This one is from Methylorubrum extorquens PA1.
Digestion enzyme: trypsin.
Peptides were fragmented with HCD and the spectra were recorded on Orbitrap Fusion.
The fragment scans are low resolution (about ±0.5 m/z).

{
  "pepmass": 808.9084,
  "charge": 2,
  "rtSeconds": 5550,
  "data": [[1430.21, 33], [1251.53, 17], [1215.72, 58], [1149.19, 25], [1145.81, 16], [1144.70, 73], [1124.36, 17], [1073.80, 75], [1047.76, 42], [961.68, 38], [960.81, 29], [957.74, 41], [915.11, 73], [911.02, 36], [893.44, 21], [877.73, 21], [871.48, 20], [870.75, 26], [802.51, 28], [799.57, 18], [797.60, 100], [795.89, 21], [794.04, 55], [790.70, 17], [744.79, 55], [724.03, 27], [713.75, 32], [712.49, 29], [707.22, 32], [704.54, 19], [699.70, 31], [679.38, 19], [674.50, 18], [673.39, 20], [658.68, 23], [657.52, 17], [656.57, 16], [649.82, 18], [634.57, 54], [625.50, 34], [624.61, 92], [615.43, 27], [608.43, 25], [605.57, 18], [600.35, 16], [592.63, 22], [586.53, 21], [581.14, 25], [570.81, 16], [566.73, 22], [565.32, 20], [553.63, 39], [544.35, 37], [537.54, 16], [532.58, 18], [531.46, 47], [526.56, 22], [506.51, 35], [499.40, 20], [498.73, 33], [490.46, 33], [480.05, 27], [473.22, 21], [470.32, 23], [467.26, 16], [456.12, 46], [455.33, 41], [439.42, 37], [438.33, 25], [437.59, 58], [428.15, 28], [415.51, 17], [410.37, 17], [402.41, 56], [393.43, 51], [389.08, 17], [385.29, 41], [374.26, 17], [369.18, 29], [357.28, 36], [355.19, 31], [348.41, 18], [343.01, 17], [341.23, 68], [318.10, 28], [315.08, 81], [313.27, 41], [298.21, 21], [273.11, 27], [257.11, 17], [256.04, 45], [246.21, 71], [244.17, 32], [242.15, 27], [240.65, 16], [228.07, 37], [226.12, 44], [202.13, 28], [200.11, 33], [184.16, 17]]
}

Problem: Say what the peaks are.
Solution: y2 +AR 246.21, y3 +F 393.43, y4 +L 506.51, y5 +Q 634.57, y6 +Y 797.60, y7^2 +L 456.12, y8 +Y 1073.80, y8^2 537.54, y9 +A 1144.70, y10 +A 1215.72, y10^2 608.43, b3 +ASN 273.11, b4 +E 402.41, b5 +A 473.22, b6 +A 544.35, b4-NH3 385.29, b5-H2O 455.33, b8-H2O 802.51, a4 374.26, y9+i 1145.81

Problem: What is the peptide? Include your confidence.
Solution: ASNEAAYLYQLFAR (confident, 99%)

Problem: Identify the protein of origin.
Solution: Fdh4A (fdh4A, A9QH35), residues 157 to 170 (shared; other genes: 2).

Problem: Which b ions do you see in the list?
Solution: b3, b4, b5 and b6.

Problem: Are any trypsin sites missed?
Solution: No missed cleavages.

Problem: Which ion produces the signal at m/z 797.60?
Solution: m/z 797.60 is due to y6, that is, the last 6 residues (YQLFAR), charge 1+.